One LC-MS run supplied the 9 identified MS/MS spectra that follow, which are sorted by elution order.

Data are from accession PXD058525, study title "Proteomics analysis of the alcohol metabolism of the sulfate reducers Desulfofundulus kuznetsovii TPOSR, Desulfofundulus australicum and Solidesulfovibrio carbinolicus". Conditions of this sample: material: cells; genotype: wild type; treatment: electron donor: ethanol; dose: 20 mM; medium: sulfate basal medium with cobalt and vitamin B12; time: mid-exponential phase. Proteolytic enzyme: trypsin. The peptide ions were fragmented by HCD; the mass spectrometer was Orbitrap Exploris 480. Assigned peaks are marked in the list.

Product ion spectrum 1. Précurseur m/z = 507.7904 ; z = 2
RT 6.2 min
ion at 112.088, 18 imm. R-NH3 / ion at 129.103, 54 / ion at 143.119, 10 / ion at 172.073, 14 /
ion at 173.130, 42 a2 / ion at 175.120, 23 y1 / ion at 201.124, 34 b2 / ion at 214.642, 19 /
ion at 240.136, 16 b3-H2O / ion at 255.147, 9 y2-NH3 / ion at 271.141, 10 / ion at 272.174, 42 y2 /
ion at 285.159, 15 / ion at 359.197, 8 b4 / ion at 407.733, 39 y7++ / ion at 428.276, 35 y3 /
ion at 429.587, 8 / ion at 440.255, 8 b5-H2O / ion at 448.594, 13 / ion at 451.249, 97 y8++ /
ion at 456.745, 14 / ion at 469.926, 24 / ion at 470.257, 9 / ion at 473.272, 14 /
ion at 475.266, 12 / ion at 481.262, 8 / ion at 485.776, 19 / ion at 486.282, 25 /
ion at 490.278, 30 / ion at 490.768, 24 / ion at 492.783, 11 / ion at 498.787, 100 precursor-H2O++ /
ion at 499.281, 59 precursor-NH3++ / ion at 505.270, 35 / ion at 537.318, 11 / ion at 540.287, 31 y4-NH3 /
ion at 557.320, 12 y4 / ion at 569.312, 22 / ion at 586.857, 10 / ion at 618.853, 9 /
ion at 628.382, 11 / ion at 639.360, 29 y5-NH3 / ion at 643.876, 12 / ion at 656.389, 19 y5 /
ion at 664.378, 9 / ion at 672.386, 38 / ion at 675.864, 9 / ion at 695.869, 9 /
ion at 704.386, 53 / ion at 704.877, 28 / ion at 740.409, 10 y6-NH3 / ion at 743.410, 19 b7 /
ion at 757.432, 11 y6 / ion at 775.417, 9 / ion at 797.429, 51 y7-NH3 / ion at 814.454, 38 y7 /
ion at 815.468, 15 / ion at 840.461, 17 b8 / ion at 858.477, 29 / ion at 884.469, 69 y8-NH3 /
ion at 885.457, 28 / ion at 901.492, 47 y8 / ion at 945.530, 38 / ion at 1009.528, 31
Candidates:
1) LSGTVERPR, probability 0.99
PTMs: none

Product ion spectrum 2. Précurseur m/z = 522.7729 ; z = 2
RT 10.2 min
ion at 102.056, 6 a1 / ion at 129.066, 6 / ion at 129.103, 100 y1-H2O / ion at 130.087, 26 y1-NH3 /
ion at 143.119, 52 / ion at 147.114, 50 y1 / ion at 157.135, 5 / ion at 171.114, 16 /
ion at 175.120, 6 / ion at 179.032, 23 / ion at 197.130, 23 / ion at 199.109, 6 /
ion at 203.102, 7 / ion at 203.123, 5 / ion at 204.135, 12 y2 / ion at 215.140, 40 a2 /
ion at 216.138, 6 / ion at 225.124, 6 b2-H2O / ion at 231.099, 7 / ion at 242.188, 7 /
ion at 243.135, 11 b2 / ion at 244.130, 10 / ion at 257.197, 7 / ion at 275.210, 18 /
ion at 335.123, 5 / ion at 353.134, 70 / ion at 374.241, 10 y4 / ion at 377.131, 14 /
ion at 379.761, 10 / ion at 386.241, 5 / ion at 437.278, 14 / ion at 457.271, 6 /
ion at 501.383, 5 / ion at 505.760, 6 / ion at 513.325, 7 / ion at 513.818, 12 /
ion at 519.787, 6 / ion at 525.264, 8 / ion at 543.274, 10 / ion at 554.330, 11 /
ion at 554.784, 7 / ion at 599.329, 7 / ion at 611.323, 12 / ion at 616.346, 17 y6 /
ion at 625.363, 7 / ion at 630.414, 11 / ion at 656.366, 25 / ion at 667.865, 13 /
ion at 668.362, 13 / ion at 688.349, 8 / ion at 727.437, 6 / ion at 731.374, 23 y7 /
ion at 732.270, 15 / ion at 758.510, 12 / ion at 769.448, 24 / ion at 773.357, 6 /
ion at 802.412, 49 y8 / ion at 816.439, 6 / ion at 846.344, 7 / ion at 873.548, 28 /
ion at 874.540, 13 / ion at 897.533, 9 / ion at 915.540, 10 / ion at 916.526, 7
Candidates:
1) EIADNQGLGK, probability 0.99
PTMs: none

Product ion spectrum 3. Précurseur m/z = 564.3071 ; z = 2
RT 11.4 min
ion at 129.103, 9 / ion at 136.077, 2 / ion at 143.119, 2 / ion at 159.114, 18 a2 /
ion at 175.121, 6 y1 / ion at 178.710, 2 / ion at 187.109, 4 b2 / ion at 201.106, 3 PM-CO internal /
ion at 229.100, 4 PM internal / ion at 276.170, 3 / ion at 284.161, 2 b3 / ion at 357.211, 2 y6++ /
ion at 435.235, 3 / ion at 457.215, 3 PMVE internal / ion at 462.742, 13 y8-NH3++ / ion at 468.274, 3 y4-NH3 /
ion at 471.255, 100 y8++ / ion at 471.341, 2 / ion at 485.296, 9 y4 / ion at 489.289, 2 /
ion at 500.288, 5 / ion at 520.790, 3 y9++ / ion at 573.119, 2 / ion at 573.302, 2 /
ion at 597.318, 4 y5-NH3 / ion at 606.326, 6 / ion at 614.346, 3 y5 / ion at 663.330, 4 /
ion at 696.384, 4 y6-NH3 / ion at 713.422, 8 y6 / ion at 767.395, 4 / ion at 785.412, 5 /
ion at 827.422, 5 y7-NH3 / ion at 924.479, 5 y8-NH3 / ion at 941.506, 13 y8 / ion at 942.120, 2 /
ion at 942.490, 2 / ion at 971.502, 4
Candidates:
1) SVPMVEGPRR, probability 0.99
PTMs: none

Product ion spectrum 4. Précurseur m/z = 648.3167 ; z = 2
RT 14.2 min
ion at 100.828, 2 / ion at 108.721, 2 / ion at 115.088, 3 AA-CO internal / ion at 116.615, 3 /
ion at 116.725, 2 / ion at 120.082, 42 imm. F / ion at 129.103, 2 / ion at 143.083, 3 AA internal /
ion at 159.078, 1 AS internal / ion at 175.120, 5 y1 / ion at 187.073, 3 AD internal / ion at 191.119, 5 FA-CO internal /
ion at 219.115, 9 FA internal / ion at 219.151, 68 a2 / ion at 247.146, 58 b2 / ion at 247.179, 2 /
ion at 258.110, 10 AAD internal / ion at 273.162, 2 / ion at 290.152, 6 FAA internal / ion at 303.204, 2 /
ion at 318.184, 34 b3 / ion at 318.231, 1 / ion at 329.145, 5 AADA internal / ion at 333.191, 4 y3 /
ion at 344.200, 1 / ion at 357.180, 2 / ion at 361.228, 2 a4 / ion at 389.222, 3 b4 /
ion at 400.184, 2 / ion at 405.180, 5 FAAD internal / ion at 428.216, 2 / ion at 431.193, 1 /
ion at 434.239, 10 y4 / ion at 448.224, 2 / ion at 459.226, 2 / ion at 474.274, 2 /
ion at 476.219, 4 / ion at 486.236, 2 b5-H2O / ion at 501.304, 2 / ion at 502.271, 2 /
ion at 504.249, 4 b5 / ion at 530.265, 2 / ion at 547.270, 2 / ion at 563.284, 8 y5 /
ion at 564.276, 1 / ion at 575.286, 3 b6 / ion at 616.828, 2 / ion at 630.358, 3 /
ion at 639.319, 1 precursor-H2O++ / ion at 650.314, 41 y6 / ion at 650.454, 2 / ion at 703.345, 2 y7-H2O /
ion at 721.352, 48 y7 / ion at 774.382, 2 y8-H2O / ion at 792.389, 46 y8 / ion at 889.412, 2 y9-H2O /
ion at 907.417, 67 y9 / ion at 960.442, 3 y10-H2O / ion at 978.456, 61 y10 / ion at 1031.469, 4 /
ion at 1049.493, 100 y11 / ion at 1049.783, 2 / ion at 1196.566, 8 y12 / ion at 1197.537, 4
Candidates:
1) VFAADAASETSAR, probability 0.99
PTMs: none

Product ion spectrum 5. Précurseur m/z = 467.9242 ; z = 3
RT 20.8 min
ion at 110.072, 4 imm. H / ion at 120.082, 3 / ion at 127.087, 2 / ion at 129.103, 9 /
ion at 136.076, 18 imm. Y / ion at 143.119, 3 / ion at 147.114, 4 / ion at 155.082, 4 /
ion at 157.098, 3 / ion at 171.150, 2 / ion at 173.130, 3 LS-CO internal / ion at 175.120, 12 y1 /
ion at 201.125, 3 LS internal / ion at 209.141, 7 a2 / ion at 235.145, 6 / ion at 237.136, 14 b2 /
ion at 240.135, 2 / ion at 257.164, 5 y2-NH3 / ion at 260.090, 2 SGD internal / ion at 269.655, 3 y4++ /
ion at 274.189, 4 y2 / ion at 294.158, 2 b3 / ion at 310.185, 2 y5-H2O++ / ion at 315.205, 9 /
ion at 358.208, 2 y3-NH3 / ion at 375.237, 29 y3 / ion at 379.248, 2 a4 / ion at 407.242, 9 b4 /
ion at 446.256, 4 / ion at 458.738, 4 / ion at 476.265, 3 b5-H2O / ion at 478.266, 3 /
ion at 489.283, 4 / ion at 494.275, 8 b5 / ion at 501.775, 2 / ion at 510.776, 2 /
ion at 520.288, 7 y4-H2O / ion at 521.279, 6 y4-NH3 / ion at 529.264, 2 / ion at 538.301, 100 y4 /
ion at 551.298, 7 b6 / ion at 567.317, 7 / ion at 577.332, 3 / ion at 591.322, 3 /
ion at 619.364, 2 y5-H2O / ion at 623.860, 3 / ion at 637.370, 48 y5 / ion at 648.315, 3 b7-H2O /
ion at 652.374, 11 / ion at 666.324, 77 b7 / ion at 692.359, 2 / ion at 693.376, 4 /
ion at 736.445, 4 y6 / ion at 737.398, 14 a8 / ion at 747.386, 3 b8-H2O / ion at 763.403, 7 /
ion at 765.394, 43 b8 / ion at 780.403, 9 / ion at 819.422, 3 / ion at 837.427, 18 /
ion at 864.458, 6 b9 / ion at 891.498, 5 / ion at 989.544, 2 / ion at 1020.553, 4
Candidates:
1) HVGLSGDVVYTVR, probability 0.99
PTMs: none
Probably co-isolated: VGILEKADVYPAK/3 at m/z 468.27, with y1 147.11, b2 157.10, y3 315.21, y4 478.27, y7 763.40, y8 891.50

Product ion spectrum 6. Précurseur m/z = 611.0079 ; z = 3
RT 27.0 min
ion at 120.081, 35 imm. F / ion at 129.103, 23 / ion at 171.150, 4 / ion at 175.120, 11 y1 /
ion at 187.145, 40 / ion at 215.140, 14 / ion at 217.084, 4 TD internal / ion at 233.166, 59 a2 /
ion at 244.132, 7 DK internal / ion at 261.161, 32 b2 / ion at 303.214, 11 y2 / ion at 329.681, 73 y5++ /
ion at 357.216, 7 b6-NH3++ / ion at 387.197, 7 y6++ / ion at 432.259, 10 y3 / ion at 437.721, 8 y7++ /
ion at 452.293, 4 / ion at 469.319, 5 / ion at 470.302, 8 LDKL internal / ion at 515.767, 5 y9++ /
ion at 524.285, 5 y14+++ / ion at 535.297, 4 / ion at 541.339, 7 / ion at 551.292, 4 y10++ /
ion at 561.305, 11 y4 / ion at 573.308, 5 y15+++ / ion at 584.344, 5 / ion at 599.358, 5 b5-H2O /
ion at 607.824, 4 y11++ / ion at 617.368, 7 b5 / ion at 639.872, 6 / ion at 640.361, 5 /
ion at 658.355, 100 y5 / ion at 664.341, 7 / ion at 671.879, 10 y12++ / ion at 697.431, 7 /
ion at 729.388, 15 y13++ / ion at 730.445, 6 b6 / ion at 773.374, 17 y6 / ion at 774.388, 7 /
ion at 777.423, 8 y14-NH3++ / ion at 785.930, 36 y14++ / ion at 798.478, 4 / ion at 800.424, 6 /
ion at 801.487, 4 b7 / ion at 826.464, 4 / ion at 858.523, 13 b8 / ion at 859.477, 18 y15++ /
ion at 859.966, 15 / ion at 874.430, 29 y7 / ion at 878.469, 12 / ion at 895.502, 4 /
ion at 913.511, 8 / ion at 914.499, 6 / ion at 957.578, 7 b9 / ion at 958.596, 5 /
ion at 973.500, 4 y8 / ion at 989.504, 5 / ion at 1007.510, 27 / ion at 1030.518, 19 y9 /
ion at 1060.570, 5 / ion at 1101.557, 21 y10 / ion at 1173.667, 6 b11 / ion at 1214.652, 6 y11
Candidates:
1) LFLDKLAGVTDPEEKR, probability 0.99
PTMs: none
Probably co-isolated: TIETIESMGLK/2 at m/z 611.33, with b2 215.14, y5 535.30, y6 664.34, b7 774.39, y8 878.47, y9 1007.51

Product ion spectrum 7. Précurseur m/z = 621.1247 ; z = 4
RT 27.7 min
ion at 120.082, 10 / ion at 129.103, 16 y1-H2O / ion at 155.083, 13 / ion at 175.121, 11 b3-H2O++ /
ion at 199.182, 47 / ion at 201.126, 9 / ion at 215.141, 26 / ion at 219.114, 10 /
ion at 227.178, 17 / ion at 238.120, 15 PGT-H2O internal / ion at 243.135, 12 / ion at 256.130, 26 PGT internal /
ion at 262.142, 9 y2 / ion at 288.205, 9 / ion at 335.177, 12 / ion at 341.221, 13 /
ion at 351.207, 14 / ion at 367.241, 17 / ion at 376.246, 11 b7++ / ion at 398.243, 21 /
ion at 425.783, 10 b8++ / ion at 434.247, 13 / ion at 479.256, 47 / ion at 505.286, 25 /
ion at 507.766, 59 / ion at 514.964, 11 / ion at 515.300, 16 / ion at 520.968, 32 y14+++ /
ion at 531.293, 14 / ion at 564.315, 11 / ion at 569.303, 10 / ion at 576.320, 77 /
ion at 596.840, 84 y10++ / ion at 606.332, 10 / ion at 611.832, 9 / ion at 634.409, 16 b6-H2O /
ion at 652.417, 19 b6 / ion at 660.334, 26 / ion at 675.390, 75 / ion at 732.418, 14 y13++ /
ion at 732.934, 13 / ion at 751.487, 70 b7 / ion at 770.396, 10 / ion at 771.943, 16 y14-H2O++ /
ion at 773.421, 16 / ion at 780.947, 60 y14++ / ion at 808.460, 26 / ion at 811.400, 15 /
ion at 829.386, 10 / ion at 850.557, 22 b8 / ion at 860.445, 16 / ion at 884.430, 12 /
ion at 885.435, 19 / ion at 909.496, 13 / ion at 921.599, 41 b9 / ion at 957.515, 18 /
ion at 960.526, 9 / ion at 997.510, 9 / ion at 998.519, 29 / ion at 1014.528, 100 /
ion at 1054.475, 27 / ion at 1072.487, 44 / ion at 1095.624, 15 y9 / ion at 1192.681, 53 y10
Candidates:
1) LRPALTVVAPGTLPPQIRPIEDK, probability 0.90
PTMs: none
Probably co-isolated: EEIKEAEAGDIVAAVGMK/3 at m/z 620.66, with y3 335.18, y4 434.25, y5 505.29, y6 576.32, y7 675.39, y10 960.53, b10 1072.49

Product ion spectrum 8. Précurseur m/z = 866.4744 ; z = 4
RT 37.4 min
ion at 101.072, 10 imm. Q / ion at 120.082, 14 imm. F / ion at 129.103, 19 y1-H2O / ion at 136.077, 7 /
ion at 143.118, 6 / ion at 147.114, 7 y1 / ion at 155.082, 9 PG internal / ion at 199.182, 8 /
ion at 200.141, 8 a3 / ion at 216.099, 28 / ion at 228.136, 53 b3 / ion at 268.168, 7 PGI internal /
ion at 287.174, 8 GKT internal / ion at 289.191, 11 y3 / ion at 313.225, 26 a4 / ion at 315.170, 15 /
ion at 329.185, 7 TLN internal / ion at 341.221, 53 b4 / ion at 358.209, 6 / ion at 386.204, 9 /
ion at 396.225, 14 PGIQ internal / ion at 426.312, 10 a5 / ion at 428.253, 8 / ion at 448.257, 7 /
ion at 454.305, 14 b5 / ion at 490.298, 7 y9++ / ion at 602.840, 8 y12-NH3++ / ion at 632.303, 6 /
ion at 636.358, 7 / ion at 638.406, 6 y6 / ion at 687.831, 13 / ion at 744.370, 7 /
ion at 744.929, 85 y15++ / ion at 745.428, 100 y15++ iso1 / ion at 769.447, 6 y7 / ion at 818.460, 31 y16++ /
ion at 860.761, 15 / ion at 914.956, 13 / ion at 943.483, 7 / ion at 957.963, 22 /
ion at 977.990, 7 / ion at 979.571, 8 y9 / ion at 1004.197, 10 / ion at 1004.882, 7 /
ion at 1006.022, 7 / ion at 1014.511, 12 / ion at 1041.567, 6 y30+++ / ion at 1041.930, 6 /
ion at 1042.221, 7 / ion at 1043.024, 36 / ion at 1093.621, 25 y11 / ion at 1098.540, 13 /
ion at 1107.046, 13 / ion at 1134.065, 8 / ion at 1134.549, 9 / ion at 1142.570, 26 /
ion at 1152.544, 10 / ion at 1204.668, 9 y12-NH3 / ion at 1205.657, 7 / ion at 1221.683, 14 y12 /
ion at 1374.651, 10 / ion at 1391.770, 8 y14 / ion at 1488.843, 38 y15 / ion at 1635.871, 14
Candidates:
1) GGLILSSEDNGKTLNSQIFPGIQGGPLMHVIAAK, probability 0.90
PTMs: none
Probably co-isolated: SGAVAQGLSAINTYLGKNDADDYVR/3 at m/z 866.77, with b3 216.10, b4 315.17, b5 386.20, y10 1152.54

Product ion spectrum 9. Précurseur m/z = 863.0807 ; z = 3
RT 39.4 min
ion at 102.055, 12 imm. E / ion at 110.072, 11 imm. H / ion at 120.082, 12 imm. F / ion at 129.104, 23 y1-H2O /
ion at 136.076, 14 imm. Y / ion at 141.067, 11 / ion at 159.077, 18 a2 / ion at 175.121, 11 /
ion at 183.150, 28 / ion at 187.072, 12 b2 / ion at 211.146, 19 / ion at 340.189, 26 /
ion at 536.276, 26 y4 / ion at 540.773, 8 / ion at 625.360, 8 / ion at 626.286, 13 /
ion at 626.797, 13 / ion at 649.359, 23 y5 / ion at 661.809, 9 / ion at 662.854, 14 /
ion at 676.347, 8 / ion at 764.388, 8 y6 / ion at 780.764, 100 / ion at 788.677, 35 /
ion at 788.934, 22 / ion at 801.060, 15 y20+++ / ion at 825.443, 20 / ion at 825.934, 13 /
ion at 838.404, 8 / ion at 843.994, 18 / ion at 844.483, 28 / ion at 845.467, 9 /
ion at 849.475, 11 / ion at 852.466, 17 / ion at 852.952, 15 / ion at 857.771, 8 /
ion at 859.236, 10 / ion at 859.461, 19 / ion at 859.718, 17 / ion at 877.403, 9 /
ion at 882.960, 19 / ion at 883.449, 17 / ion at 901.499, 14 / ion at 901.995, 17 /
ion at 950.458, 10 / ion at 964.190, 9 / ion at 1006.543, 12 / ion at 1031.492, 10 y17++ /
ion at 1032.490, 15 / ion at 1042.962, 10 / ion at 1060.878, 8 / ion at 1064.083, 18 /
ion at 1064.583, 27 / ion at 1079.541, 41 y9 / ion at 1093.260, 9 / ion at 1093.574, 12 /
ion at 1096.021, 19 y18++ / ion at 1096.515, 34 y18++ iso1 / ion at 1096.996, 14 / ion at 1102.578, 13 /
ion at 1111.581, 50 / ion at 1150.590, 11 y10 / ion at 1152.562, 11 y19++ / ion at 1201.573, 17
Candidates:
1) GEPLEYTFSFEHAPAFDLPEYK, probability 0.90
PTMs: none